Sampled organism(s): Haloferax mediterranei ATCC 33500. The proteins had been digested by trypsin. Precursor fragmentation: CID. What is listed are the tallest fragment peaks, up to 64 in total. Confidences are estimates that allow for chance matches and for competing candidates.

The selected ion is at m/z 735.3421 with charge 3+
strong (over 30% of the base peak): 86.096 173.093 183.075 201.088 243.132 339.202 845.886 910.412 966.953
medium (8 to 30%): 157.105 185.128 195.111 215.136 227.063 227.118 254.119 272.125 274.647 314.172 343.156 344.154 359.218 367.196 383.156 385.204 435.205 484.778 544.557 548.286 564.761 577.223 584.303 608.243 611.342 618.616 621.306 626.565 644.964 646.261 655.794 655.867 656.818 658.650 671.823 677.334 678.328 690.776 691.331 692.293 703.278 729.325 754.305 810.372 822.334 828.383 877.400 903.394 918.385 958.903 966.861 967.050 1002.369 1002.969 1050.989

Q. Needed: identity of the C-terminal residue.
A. Arginine, i.e. R.

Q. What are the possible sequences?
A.
1. EAAIEALRENDDAEEIEMR - 99%

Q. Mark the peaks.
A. [(435.21, "y3"), (548.29, "y4"), (274.65, "y4++"), (677.33, "y5"), (877.40, "y7"), (810.37, "y13++"), (845.89, "y14++"), (910.41, "y15++"), (966.95, "y16++"), (201.09, "b2"), (272.13, "b3"), (385.20, "b4"), (183.08, "b2-H2O"), (367.20, "b4-H2O"), (655.79, "b12-NH3++"), (173.09, "a2"), (729.33, "prec-H2O+++"), (185.13, "internal AI"), (314.17, "internal AIE"), (86.10, "immonium L/I")]

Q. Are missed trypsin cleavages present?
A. missed=1; after R8.

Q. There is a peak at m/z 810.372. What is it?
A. That peak, m/z 810.372, is y13++: the last 13 residues (LRENDDAEEIEMR), charge 2+.

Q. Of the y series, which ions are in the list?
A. y3, y4, y5, y7, y13, y14, y15 and y16.